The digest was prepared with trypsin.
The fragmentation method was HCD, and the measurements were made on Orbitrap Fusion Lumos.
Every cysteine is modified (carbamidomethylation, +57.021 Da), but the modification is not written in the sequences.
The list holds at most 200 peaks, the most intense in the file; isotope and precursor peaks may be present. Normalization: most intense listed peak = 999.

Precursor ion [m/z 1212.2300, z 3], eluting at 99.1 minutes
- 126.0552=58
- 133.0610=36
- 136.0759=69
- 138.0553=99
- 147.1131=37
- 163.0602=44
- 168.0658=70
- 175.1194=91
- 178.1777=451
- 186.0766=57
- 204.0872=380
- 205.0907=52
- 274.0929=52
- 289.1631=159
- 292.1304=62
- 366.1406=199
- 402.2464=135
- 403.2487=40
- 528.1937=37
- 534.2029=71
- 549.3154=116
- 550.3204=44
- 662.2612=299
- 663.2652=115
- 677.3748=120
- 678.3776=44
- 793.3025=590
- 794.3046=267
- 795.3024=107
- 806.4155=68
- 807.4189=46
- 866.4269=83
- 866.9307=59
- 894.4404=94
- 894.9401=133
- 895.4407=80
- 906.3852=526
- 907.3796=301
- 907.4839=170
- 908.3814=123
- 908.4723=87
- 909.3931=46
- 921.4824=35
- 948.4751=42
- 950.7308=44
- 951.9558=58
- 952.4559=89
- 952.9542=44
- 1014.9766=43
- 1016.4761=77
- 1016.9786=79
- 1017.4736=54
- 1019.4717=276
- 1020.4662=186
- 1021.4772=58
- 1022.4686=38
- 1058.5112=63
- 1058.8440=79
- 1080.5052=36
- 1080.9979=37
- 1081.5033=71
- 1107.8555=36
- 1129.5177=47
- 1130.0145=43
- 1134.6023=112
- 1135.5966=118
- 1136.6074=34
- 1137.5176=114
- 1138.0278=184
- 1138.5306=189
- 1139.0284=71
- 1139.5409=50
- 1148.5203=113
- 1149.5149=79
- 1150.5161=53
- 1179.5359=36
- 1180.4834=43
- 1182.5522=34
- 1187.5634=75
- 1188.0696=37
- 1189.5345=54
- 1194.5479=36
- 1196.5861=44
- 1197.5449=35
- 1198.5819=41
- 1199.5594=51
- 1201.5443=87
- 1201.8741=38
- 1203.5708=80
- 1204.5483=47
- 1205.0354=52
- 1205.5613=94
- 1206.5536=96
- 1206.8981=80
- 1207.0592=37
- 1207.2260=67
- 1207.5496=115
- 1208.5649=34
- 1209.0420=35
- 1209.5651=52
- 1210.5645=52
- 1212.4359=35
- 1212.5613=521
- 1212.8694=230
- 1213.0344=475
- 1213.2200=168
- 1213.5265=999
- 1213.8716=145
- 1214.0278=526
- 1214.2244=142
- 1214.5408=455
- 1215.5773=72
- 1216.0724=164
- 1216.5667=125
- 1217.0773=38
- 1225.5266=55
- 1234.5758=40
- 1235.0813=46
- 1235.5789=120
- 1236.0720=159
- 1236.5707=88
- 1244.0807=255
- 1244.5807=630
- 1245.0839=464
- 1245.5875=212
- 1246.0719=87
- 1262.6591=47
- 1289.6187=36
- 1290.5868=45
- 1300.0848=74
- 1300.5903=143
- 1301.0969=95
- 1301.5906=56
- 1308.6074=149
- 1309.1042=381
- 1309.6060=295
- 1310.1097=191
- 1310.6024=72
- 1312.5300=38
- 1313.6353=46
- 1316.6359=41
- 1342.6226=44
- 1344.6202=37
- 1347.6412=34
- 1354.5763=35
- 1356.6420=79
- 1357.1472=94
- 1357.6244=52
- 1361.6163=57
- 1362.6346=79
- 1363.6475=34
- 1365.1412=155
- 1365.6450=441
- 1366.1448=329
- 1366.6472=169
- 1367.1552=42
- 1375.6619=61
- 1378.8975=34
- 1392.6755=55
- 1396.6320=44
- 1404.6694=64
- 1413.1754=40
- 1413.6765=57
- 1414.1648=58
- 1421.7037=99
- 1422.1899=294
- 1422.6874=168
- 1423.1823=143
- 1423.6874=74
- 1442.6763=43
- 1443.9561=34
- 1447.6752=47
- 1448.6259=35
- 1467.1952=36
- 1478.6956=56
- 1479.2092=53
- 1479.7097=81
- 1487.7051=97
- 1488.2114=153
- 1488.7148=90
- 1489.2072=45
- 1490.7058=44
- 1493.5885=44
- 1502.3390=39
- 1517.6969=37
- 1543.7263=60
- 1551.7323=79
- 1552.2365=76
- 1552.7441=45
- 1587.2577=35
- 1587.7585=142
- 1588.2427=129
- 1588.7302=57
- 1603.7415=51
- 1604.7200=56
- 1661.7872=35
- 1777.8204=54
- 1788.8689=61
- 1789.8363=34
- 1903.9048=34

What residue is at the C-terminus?
R = arginine.

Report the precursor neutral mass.
Take the m/z, subtract 1.00728, multiply what remains by 3, and you get 3633.668 Da.

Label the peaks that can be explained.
[(175.1194, "y1 +R"), (289.1631, "y2 +N"), (402.2464, "y3 +L"), (549.3154, "y4 +F"), (677.3748, "y5 +Q"), (806.4155, "y6 +E"), (1134.6023, "y9 +NLT"), (1262.6591, "y10 +Q"), (894.4404, "y15++"), (951.9558, "y16++ +D"), (1016.4761, "y17++ +E"), (1080.5052, "y18++ +Q"), (1137.5176, "y19++ +N"), (1215.5773, "y21++ +GV"), (1244.0807, "y22++ +G"), (1308.6074, "y23++ +E"), (1365.1412, "y24++ +L"), (1421.7037, "y25++ +L"), (534.2029, "b4"), (662.2612, "b5 +Q"), (793.3025, "b6 +M"), (906.3852, "b7 +L"), (1019.4717, "b8 +L"), (1148.5203, "b9 +E"), (1361.6163, "b12 +GGV"), (1603.7415, "b14 +NQ"), (1235.5789, "y22-NH3++"), (1300.0848, "y23-NH3++"), (1356.6420, "y24-NH3++"), (1413.1754, "y25-NH3++"), (1478.6956, "y26-NH3++"), (1344.6202, "b12-NH3"), (1206.5536, "p-NH3+++"), (136.0759, "imm Y"), (403.2487, "y3 isotope"), (550.3204, "y4 isotope"), (663.2652, "b5 isotope"), (678.3776, "y5 isotope"), (794.3046, "b6 isotope"), (795.3024, "b6 2nd isotope"), (807.4189, "y6 isotope"), (894.9401, "y15++ isotope"), (895.4407, "y15++ 2nd isotope"), (952.4559, "y16++ isotope"), (952.9542, "y16++ 2nd isotope"), (1016.9786, "y17++ isotope"), (1017.4736, "y17++ 2nd isotope"), (1020.4662, "b8 isotope"), (1021.4772, "b8 2nd isotope"), (1080.9979, "y18++ isotope"), (1081.5033, "y18++ 2nd isotope"), (1135.5966, "y9 isotope"), (1136.6074, "y9 2nd isotope"), (1138.0278, "y19++ isotope"), (1138.5306, "y19++ 2nd isotope"), (1139.0284, "y19++ 3rd isotope"), (1149.5149, "b9 isotope"), (1150.5161, "b9 2nd isotope"), (1206.8981, "p-NH3+++ isotope"), (1207.2260, "p-NH3+++ 2nd isotope"), (1216.0724, "y21++ isotope"), (1216.5667, "y21++ 2nd isotope"), (1217.0773, "y21++ 3rd isotope"), (1236.0720, "y22-NH3++ isotope"), (1236.5707, "y22-NH3++ 2nd isotope"), (1244.5807, "y22++ isotope"), (1245.0839, "y22++ 2nd isotope"), (1245.5875, "y22++ 3rd isotope"), (1300.5903, "y23-NH3++ isotope"), (1301.0969, "y23-NH3++ 2nd isotope"), (1301.5906, "y23-NH3++ 3rd isotope"), (1309.1042, "y23++ isotope"), (1309.6060, "y23++ 2nd isotope"), (1310.1097, "y23++ 3rd isotope"), (1357.1472, "y24-NH3++ isotope"), (1365.6450, "y24++ isotope"), (1366.1448, "y24++ 2nd isotope"), (1366.6472, "y24++ 3rd isotope"), (1413.6765, "y25-NH3++ isotope"), (1479.2092, "y26-NH3++ isotope"), (1479.7097, "y26-NH3++ 2nd isotope")]

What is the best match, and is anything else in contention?
(pyro)-QMYQQMLLEGGVNQEDGPDQQQNLTEQFLNR 0.99

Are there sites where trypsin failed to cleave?
Missed sites: 0.

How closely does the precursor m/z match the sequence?
Using the theoretical m/z of 1212.2227, one obtains an error of +6.0 ppm.

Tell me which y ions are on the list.
y1, y2, y3, y4, y5, y6, y9, y10, y15, y16, y17, y18, y19, y21, y22, y23, y24 and y25.